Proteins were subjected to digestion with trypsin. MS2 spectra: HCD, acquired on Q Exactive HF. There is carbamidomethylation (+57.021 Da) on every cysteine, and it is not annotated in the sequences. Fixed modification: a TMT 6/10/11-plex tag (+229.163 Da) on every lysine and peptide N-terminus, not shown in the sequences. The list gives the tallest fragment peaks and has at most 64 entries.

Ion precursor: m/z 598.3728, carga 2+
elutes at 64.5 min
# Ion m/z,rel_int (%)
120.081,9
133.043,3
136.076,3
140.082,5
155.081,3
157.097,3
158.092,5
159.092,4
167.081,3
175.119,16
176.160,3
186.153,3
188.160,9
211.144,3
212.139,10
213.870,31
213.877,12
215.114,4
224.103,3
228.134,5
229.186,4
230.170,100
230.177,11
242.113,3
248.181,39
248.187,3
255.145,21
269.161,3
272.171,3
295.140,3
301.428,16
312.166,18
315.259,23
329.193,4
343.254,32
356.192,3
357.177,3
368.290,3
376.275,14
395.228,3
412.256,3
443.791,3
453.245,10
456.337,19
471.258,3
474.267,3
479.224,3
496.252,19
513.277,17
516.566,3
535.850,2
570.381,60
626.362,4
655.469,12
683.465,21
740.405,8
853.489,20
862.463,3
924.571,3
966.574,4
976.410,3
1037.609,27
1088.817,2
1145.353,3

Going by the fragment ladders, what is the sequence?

The precursor's neutral mass is 1194.731 Da, given m/z 598.3728 and charge 2+.

y ladder, read from the C-terminal end, beginning with water plus a proton (19.018):
y1 175.119: +156.101 = R
y2 272.171: +97.052 = P
y3 329.193: +57.022 = G
y5 513.277: +184.084 = possibly P + S
y6 626.362: +113.085 = L/I
y7 740.405: +114.043 = N
y8 853.489: +113.084 = L/I
Difference between MH+ and the last y ion: 342.25 = L/I with the terminal +229.16

The b series goes from the N-terminus, and its starting value is a proton (1.007):
b1 343.254: +342.247 = L/I with the terminal +229.16
b2 456.337: +113.083 = L/I
b3 570.381: +114.044 = N
b4 683.465: +113.084 = L/I
b? 924.571: +241.106 = residues left unassigned
The last b ion falls 253.16 short of MH+ minus water, which corresponds to possibly P + R

Partial sequence: LLNL[184.084 Da]GPR. Read L as L or I.

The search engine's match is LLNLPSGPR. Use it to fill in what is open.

184.084: PS, 184.085 by calculation
The peptide's calculated mass is 1194.729 Da.

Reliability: 0.99
Labelled peaks:
internal GP: 155.08
y1-NH3: 158.09
y1: 175.12
internal LP: 211.14
internal PSG-H2O: 224.10
internal LN: 228.13
whole tag: 230.17
internal PSG: 242.11
y2-NH3: 255.15
y2: 272.17
y3-NH3: 312.17
a1: 315.26
y3: 329.19
b1: 343.25
b2: 456.34
y5-NH3: 496.25
y5: 513.28
b3: 570.38
y6: 626.36
a4: 655.47
b4: 683.47
y7: 740.41
y8: 853.49
b7: 924.57